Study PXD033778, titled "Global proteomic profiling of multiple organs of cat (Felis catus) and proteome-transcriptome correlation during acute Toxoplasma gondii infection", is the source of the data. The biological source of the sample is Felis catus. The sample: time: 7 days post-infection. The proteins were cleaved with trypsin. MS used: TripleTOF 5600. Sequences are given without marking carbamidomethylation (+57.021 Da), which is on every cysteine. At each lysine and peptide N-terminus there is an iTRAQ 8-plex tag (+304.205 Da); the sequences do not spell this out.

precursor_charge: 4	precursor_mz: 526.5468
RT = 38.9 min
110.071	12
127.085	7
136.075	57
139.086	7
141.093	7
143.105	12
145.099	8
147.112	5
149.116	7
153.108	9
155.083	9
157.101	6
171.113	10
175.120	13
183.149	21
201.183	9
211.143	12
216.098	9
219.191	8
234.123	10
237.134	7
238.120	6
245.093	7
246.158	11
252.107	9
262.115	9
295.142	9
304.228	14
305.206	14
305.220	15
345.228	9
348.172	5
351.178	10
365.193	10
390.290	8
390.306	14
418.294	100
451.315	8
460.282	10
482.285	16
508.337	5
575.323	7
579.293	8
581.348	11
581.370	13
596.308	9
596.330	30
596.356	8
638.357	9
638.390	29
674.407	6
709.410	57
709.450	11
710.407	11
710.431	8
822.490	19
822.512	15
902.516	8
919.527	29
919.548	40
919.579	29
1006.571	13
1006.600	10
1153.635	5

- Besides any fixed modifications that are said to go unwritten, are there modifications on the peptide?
  No modification to report.

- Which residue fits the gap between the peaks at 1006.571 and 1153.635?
  Delta = 147.064; match: phenylalanine (F) (residue mass 147.068).

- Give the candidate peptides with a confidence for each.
  LYGPTNFSPIINHVAR
Probability: 99%

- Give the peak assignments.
  Imm-H = 110.071, Imm-Y = 136.075, int. GP = 155.083, int. VA = 171.113, y1 = 175.120, int. PI-CO = 183.149, int. PI = 211.143, int. TN = 216.098, int. HV = 237.134, y2 = 246.158, y3 = 345.228, int. NHV = 351.178, int. INH = 365.193, a1 = 390.306, b1 = 418.294, y8++ = 460.282, y4 = 482.285, y5-NH3 = 579.293, b2 = 581.370, y5 = 596.330, b3 = 638.390, y6 = 709.410, y6 13C = 710.407, y7 = 822.490, y8-NH3 = 902.516, y8 = 919.548, y9 = 1006.571, y10 = 1153.635

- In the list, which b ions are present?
  b1, b2 and b3.

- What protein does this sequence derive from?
  C2 domain-containing protein (CPNE3, A0ABI7XRD3), residues 391 to 406.

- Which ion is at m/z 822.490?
  The ion observed at m/z 822.490 is y7. It represents the last 7 residues (IINHVAR), charge 1+.